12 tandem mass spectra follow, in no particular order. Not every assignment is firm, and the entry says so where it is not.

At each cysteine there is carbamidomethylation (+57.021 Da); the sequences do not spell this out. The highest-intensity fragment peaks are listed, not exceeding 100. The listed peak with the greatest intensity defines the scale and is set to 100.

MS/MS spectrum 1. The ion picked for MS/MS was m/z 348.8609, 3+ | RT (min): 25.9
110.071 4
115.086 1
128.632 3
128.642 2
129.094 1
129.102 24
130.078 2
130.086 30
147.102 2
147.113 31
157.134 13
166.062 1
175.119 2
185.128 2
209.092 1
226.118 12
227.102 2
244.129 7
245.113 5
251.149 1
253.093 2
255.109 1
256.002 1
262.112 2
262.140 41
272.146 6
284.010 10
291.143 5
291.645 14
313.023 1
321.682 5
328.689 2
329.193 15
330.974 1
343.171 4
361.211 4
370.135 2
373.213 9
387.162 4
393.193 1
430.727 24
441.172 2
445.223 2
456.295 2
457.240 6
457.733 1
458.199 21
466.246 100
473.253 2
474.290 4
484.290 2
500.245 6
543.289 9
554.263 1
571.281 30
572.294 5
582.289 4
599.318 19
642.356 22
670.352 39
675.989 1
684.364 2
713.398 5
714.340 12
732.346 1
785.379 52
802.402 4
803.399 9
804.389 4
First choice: LADRDLVDK [99%]
Peak identities:
129.102  y1-H2O
130.086  y1-NH3
147.113  y1
157.134  a2
185.128  b2
244.129  y2-H2O
245.113  y2-NH3
262.140  y2
343.171  internal-ADR
361.211  y3
373.213  y6(2+)
387.162  internal-DRD
430.727  y7(2+)
457.240  y8-H2O(2+)
457.733  y8-NH3(2+)
458.199  internal-ADRD
466.246  y8(2+)
474.290  y4
484.290  internal-RDLV
500.245  internal-DRDL
543.289  a5
554.263  b5-NH3
571.281  b5
572.294  y5-NH3
684.364  b6

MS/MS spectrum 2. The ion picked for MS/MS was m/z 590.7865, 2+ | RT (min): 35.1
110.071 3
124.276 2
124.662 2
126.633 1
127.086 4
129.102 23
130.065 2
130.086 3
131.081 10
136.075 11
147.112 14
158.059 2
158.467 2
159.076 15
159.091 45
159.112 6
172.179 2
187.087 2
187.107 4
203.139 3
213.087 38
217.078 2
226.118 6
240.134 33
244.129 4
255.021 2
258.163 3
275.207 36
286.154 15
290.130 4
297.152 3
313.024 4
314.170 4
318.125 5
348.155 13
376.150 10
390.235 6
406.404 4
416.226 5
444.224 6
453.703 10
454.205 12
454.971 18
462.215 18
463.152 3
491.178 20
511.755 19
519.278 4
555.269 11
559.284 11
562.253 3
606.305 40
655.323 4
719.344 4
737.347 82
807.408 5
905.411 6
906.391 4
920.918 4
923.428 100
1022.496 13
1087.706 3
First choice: ASVWMSEDKK [99%]
Peak identities:
129.102  y1-H2O
130.086  y1-NH3
131.081  a2
147.112  y1
159.076  b2
159.091  immonium W
159.112  internal-SV-CO
187.107  internal-SV
240.134  b3-H2O
244.129  internal-DK
275.207  y2
286.154  internal-VW
290.130  internal-WM-CO
318.125  internal-WM
390.235  y3
416.226  a4
444.224  b4
453.703  y7-NH3(2+)
462.215  y7(2+)
463.152  internal-MSED
511.755  y8(2+)
519.278  y4
555.269  y9(2+)
606.305  y5
719.344  y6-H2O
737.347  y6
905.411  y7-H2O
906.391  y7-NH3
923.428  y7
1022.496  y8

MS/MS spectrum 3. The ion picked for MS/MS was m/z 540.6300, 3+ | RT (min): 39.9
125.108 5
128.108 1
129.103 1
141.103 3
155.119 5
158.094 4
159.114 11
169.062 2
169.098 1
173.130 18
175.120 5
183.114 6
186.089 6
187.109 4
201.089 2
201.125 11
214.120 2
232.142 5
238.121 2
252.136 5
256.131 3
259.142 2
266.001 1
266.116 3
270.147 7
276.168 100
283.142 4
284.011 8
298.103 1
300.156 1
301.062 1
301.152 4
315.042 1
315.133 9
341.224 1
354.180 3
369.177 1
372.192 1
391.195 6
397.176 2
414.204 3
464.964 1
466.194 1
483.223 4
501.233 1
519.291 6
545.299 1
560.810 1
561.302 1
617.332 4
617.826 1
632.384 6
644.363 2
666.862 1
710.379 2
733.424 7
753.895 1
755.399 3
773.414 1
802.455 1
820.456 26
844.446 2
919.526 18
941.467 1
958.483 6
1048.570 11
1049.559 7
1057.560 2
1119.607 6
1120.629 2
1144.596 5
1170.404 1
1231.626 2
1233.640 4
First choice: LSSVNAEVSTLKDTR [99%]
Peak identities:
158.094  y1-NH3
159.114  internal-SV-CO
169.098  internal-SV-H2O
173.130  a2
175.120  y1
183.114  b2-H2O
186.089  internal-NA
187.109  internal-SV
201.089  internal-AE
201.125  b2
214.120  internal-VN
259.142  y2-NH3
270.147  b3-H2O
276.168  y2
283.142  internal-SVN-H2O
300.156  internal-AEV
301.152  internal-SVN
315.133  internal-NAE
372.192  internal-SVNA
391.195  y3
414.204  internal-VNAE
519.291  y4
617.332  y11(2+)
666.862  y12(2+)
710.379  y13(2+)
733.424  y6
753.895  y14(2+)
820.456  y7
919.526  y8
1048.570  y9
1119.607  y10
1233.640  y11

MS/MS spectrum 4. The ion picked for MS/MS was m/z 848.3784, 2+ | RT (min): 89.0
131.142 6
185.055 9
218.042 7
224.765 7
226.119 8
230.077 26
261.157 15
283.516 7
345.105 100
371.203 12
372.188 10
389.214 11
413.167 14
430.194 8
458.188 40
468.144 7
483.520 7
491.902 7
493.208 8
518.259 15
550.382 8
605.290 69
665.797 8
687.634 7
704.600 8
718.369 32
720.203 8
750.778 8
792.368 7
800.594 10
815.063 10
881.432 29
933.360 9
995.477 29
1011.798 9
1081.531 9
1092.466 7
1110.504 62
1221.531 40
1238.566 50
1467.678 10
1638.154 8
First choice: N(deam)NDLQDNYLSEQNK [50%]; or NN(deam)DLQDNYLSEQNK [50%]
Peak identities under the best match:
230.077  b2
261.157  y2
345.105  b3
371.203  y3-H2O
372.188  y3-NH3
389.214  y3
430.194  a4
458.188  b4
518.259  y4
605.290  y5
718.369  y6
881.432  y7
995.477  y8
1110.504  y9
1221.531  y10-NH3
1238.566  y10

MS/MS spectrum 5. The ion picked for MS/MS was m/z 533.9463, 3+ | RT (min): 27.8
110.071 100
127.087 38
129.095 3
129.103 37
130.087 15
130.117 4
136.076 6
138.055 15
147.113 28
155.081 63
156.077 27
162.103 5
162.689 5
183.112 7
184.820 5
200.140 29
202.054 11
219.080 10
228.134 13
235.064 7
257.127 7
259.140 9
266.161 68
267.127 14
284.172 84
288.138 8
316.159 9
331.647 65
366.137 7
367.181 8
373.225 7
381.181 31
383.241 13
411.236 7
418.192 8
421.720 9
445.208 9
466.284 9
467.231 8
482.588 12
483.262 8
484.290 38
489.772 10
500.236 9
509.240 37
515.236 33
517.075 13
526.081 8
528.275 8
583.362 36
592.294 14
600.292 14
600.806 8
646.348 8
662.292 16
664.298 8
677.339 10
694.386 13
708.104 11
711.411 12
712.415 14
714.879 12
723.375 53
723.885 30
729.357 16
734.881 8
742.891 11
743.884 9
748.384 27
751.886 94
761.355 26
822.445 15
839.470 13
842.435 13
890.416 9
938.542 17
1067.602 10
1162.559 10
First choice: PGPGSHEVQQVTVHK [99%]
Peak identities:
110.071  immonium H
127.087  a2
129.103  y1-H2O
130.087  y1-NH3
147.113  y1
155.081  b2
200.140  internal-VQ-CO
228.134  internal-VQ
266.161  y2-H2O
267.127  b6(2+)
284.172  y2
331.647  b7(2+)
381.181  b8(2+)
383.241  y3
411.236  y7-H2O(2+)
445.208  b9(2+)
466.284  y4-H2O
482.588  y13(3+)
484.290  y4
500.236  b10-H2O(2+)
509.240  b10(2+)
515.236  b6-H2O
528.275  parent-NH3(3+)
583.362  y5
600.292  b12-H2O(2+)
646.348  y11(2+)
662.292  b7
694.386  y6-NH3
711.411  y6
714.879  y13-NH3(2+)
723.375  y13(2+)
742.891  y14-H2O(2+)
751.886  y14(2+)
761.355  b8
822.445  y7-NH3
839.470  y7
938.542  y8
1067.602  y9

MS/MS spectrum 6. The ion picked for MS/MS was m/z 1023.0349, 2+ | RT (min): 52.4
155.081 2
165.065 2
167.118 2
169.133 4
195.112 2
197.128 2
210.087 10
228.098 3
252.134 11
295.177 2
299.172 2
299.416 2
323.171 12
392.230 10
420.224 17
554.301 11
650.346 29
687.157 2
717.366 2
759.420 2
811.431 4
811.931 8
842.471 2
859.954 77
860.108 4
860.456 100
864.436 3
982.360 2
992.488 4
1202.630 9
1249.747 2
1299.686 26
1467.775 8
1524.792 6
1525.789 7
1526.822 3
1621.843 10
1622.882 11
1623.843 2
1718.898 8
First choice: (carb)-SPVPPGPAPPLQFYPQGPR [99%]
Peak identities:
155.081  internal-PG
167.118  internal-PP-CO
169.133  internal-PV-CO
195.112  internal-PP
197.128  internal-PV
210.087  b2-H2O
228.098  b2
252.134  internal-PPG
299.172  a3
323.171  internal-PGPA
420.224  internal-PPGPA
554.301  y5
650.346  y11(2+)
717.366  y6
811.431  y15(2+)
859.954  y16(2+)
860.456  y16(2+) 13C
864.436  y7
992.488  y8
1202.630  y10
1299.686  y11
1467.775  y13
1524.792  y14
1525.789  y14 13C
1621.843  y15
1718.898  y16

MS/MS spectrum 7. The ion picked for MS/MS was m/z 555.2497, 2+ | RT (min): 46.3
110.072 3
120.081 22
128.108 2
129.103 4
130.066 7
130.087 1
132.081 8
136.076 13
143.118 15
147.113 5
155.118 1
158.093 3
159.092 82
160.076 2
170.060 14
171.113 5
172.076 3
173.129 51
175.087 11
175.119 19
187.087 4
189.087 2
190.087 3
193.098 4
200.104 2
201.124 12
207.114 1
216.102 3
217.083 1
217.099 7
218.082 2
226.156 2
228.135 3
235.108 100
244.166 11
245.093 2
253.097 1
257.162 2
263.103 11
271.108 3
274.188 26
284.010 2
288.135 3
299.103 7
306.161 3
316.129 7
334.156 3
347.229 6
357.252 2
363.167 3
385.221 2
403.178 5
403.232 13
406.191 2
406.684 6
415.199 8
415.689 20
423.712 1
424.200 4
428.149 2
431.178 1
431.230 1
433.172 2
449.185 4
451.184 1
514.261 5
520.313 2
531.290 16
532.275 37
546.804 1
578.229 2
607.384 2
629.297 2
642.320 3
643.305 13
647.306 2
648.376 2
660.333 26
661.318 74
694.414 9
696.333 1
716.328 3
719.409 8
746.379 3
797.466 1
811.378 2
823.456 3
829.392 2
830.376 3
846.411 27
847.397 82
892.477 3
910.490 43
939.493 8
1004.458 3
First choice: DFWEQ(deam)EVR [99%]
Peak identities:
120.081  immonium F
158.093  y1-NH3
159.092  immonium W
175.119  y1
235.108  a2
245.093  b2-H2O
257.162  y2-NH3
263.103  b2
274.188  y2
288.135  internal-WE-CO
306.161  internal-FW-CO
316.129  internal-WE
334.156  internal-FW
385.221  y3-H2O
403.232  y3
415.199  y6-H2O(2+)
415.689  y6-NH3(2+)
424.200  y6(2+)
449.185  b3
514.261  y4-H2O
532.275  y4
578.229  b4
643.305  y5-H2O
661.318  y5
829.392  y6-H2O
830.376  y6-NH3
847.397  y6

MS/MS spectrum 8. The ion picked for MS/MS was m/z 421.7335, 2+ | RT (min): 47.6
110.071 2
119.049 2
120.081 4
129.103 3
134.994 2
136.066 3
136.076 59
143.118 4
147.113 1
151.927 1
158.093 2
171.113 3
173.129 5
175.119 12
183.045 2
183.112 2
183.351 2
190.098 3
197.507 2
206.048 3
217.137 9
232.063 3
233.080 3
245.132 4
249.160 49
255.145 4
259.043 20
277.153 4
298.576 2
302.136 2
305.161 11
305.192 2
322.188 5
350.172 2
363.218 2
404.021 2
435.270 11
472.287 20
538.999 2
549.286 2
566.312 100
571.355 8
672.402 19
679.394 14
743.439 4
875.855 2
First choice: YIMIFR [99%]
Peak identities:
120.081  immonium F
136.076  immonium Y
158.093  y1-NH3
175.119  y1
217.137  internal-IM-CO
245.132  internal-IM
249.160  a2
277.153  b2
305.161  y2-NH3
322.188  y2
435.270  y3
549.286  y4-NH3
566.312  y4
679.394  y5

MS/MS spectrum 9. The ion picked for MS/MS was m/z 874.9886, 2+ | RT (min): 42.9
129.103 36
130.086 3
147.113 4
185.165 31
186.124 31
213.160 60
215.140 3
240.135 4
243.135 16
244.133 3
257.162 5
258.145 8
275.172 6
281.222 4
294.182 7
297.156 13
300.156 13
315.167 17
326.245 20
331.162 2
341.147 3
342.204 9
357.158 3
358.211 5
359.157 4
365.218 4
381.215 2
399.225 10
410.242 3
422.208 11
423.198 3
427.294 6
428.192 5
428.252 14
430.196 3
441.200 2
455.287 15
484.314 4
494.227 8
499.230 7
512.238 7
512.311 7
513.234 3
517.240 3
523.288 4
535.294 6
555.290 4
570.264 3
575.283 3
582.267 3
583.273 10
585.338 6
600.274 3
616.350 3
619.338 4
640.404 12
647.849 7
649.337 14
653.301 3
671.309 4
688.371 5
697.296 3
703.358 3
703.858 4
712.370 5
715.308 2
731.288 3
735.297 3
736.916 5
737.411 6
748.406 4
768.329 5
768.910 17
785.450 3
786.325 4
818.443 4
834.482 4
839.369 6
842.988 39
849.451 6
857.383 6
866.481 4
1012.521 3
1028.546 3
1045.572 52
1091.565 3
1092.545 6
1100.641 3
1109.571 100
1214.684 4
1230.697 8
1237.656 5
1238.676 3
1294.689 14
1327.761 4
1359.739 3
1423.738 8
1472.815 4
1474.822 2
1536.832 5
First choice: IVIEGKPYTVNLM(ox)QK [99%]
Peak identities:
129.103  y1-H2O
130.086  y1-NH3
147.113  y1
185.165  a2
186.124  internal-GK
213.160  b2
215.140  internal-IE-CO
243.135  internal-IE
257.162  y2-H2O
258.145  y2-NH3
275.172  y2
297.156  internal-EGK-H2O
300.156  internal-IEG
315.167  internal-EGK
326.245  b3
342.204  internal-VIE
358.211  y3-CH4SO
399.225  internal-VIEG
422.208  y3
427.294  a4
428.252  internal-IEGK
455.287  b4
484.314  a5
512.311  b5
523.288  y9-CH4SO(2+)
535.294  y4
555.290  y9(2+)
575.283  internal-PYTVN
585.338  y5-CH4SO
619.338  y10(2+)
640.404  b6
647.849  y11(2+)
649.337  y5
688.371  internal-PYTVNL
703.358  y12-H2O(2+)
703.858  y12-NH3(2+)
712.370  y12(2+)
736.916  y13-CH4SO(2+)
737.411  y13-CH4SO(2+) 13C
748.406  y6
768.910  y13(2+)
785.450  y7-CH4SO
818.443  y14(2+)
842.988  parent-CH4SO(2+)
849.451  y7
866.481  parent-NH3(2+)
1012.521  y8
1045.572  y9-CH4SO
1091.565  y9-H2O
1092.545  y9-NH3
1100.641  b10
1109.571  y9
1214.684  b11
1230.697  y11-CH4SO
1237.656  y10
1294.689  y11
1327.761  b12
1359.739  y12-CH4SO
1423.738  y12
1472.815  y13-CH4SO
1474.822  b13
1536.832  y13

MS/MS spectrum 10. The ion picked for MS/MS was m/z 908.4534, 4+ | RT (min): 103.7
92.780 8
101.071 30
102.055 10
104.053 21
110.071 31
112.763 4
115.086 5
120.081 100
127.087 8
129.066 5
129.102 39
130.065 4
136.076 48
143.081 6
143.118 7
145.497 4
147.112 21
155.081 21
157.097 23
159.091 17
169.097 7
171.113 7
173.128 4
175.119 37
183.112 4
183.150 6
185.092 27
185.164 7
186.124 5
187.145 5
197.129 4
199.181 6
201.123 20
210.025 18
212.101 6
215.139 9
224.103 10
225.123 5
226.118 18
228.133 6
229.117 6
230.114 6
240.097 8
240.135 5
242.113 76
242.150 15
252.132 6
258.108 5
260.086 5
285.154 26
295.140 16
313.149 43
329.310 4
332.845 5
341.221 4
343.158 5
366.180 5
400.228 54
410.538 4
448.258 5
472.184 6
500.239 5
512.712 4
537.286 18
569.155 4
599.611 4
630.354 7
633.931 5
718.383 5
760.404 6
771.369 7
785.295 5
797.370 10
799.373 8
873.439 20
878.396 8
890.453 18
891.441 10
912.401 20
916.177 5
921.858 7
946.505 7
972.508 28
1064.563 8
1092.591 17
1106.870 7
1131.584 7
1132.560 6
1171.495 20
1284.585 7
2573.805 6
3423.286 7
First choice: SPGAPGPLTLKEVEELEQLTQQLMQDMEHPQR with an M+1 precursor [70%]; or SPGAPGPLTLKEVEELEQLTQ(deam)QLMQDMEHPQR [10%]; or SPGAPGPLTLKEVEELEQLTQQ(deam)LMQDMEHPQR [10%]
Peak identities under the best match:
101.071  immonium Q
102.055  immonium E
104.053  immonium M
110.071  immonium H
157.097  a2
175.119  y1
185.092  b2
224.103  b3-H2O
226.118  internal-PGA
242.113  b3
252.132  internal-PGP
285.154  a4
295.140  b4-H2O
313.149  b4
400.228  y3
537.286  y4
760.404  b9-H2O
797.370  y6
912.401  y7
1171.495  y9
1284.585  y10

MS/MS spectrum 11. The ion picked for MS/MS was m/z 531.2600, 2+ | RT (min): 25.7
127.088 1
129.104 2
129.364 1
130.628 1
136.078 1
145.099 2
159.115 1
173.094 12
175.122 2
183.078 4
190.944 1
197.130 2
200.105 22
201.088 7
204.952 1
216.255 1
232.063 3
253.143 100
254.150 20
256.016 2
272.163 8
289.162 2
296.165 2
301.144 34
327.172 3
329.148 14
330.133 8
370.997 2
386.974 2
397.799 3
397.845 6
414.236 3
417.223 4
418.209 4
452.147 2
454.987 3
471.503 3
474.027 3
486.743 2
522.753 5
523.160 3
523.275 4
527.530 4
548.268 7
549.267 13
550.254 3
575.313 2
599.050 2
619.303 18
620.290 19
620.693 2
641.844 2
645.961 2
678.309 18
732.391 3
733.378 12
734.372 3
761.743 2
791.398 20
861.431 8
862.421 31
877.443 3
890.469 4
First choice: AQ(deam)EIAMQNR [90%]; or AQEIAMQ(deam)NR [5%]
Peak identities under the best match:
173.094  a2
175.122  y1
183.078  b2-H2O
201.088  b2
289.162  y2
330.133  b3
417.223  y3
486.743  y8-H2O(2+)
522.753  parent-NH3(2+)
548.268  y4
619.303  y5
732.391  y6
861.431  y7

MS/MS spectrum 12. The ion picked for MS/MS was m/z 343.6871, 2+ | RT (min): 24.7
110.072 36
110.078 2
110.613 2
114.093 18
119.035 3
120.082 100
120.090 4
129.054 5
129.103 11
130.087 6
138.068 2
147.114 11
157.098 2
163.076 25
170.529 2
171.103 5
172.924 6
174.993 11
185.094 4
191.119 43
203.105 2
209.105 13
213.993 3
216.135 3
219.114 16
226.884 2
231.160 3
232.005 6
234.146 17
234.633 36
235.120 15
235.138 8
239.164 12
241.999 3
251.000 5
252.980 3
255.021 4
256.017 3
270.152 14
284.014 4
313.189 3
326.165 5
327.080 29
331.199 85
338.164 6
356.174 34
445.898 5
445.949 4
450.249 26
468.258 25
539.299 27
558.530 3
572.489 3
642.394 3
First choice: FAHPSK [98%]
Peak identities:
110.072  immonium H
120.082  immonium F
129.103  y1-H2O
130.087  y1-NH3
147.114  y1
157.098  internal-PS-CO
185.094  internal-PS
191.119  a2
209.105  internal-AH
216.135  y2-H2O
219.114  b2
234.146  y2
234.633  y4(2+)
235.120  internal-HP
270.152  y5(2+)
313.189  y3-H2O
331.199  y3
338.164  b3-H2O
356.174  b3
450.249  y4-H2O
468.258  y4
539.299  y5

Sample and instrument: Sample from Homo sapiens. Digestion of the proteins employed trypsin. Ion dissociation was performed by HCD.